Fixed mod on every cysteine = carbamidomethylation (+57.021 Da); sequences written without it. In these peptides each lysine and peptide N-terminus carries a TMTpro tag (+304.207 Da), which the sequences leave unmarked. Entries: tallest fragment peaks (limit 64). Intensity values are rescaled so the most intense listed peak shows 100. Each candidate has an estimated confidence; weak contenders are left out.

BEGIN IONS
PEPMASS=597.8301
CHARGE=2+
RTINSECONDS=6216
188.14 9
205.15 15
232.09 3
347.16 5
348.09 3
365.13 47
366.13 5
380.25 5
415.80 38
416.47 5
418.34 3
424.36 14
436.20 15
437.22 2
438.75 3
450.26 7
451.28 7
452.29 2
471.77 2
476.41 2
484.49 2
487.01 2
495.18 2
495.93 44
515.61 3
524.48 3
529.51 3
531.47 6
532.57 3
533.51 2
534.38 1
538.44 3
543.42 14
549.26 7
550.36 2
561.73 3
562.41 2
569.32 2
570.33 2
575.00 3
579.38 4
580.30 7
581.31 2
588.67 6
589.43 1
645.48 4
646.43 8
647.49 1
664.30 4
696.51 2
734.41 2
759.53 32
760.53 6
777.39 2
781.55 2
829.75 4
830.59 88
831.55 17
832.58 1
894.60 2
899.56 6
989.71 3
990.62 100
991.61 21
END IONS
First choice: LLDIACW
Conf.: 0.99
Competing matches: none
Mods: only the fixed ones | Formula: C49[13C]7H88N10[15N]2O14S | Monoisotopic mass: 1193.6439 Da | Precursor error: +1.4 ppm | Backbone bonds with an ion: 6 of 6 | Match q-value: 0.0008 | Precursor neutral mass: 1193.646 Da | Peptide ends: one end was not made by the enzyme
Ions assigned:
205.15 y1+ +W
365.13 y2+ +C
436.20 y3+ +A
549.26 y4+ +I
664.30 y5+ +D
777.39 y6+ +L
418.34 b1+ +L
531.47 b2+ +L
646.43 b3+ +D
759.53 b4+ +I
830.59 b5+ +A
990.62 b6+ +C
188.14 y1-NH3+
347.16 y2-H2O+
366.13 y2+ iso1
437.22 y3+ iso1
532.57 b2+ iso1
550.36 y4+ iso1
647.49 b3+ iso1
760.53 b4+ iso1
831.55 b5+ iso1
991.61 b6+ iso1

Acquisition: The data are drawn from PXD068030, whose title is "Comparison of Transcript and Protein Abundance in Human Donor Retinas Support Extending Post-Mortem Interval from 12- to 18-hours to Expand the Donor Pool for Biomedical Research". The sample under study is from Homo sapiens. Conditions of this sample: material: retina (macular punch inferior to fovea); mixed in multiplex: post-mortem interval 12 h and 18 h, 7 donors; fraction: high pH fraction 29% acetonitrile. Protein cleavage by trypsin. Mass spectrometer Orbitrap Eclipse, fragmentation CID. Fragment tolerance: 0.5 m/z.